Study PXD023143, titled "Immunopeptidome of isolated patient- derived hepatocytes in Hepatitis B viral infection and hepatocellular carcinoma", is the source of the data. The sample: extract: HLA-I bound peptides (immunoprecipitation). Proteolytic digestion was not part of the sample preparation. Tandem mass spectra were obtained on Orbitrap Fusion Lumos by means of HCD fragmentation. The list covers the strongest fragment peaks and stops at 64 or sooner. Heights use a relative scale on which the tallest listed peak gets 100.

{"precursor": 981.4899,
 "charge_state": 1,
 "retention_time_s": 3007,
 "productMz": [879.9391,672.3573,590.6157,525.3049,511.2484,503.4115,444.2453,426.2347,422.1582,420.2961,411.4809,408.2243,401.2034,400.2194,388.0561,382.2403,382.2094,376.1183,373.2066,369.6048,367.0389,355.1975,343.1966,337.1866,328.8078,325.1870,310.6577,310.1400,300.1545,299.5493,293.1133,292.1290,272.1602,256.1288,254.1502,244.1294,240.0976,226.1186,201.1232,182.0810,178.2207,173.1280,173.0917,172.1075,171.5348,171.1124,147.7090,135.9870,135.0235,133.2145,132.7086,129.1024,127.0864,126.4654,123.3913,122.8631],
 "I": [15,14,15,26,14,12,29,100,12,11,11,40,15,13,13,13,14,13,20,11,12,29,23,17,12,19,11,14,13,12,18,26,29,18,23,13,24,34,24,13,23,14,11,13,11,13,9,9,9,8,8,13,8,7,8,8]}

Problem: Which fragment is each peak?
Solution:
173.1280	a2
182.0810	y1
201.1232	b2
226.1186	internal ATA-H2O
244.1294	internal ATA
272.1602	b3
292.1290	y2-H2O
300.1545	internal AVE
310.1400	y2
343.1966	internal VATA
355.1975	b4-H2O
373.2066	b4
401.2034	internal TAVE
426.2347	b5-H2O
444.2453	b5
525.3049	b6-H2O
672.3573	b7

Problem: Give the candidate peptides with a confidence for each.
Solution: TVATAVEQY
Confidence: secure

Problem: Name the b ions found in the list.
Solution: b2, b3, b4, b5 and b7.

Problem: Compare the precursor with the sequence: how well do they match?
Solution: That is an error of +1.2 ppm, since the calculated m/z is 981.4888.